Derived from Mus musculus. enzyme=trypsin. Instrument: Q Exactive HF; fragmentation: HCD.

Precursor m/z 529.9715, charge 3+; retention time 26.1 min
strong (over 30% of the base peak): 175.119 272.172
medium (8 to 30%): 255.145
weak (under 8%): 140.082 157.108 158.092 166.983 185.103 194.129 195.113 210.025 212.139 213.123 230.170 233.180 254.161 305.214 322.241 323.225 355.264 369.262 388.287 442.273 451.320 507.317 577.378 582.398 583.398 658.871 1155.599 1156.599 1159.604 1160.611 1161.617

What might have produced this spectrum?
(+304.21)-K(+304.21)FESTDPR
Assignment confidence: 0.95
Other possibilities: none found

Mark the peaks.
175.119 is y1 | 272.172 is y2 | 369.262 is b1++ | 507.317 is b3++ | 658.871 is b6++ | 157.108 is y1-H2O | 158.092 is y1-NH3 | 254.161 is y2-H2O | 255.145 is y2-NH3 | 305.214 is intact tag